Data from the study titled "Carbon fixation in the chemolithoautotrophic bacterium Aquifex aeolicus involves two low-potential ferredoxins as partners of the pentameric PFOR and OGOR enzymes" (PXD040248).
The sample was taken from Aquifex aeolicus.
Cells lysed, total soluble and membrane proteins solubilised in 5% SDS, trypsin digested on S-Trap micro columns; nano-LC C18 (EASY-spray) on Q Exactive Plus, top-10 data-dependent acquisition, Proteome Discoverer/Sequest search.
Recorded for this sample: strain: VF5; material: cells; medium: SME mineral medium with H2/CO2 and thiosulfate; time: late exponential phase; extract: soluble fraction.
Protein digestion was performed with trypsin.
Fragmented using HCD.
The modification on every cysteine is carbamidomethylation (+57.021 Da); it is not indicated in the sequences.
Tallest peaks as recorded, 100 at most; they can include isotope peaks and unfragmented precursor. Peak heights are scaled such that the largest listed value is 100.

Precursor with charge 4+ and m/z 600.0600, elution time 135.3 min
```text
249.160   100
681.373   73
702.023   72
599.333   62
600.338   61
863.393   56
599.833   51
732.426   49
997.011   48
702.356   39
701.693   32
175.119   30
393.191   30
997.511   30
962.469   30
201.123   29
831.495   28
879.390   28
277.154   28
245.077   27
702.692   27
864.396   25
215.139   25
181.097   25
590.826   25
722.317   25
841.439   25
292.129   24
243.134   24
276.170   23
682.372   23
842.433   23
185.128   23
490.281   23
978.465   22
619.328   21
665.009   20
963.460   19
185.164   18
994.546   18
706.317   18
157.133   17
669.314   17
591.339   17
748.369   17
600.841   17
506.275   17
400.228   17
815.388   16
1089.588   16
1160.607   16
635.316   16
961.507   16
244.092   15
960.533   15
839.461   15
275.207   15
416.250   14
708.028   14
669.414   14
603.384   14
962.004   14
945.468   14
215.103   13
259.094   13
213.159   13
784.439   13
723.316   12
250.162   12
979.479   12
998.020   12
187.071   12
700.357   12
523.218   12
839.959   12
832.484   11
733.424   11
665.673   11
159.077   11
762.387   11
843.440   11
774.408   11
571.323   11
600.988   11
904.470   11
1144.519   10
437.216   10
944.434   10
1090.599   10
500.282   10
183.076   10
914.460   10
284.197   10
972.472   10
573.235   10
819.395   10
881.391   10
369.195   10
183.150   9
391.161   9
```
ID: LYQADEFKELAEEVENTIKK, probability 99%
Modified residues: none
Precursor error: -0.1 ppm
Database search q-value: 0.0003
Observed mass: 2396.211 Da
Ions assigned: 249.160: a2; 250.162: a2 isotope; 275.207: y2; 277.154: b2; 416.250: y7++; 603.384: y5; 665.009: y17+++; 732.426: y6; 733.424: y6 isotope; 831.495: y7; 839.461: y14++; 839.959: y14++ isotope; 960.533: y8; 978.465: b8-NH3; 997.011: y17++; 997.511: y17++ isotope; 998.020: y17++ 2nd isotope; 1089.588: y9; 1090.599: y9 isotope; 1160.607: y10
Likely interfering peptide: ALMFNEIVDEEIAM[+15.9949]R (3+), giving 175.119: y1; 185.128: b2; 393.191: y3; 506.275: y4; 635.316: y5; 879.390: y7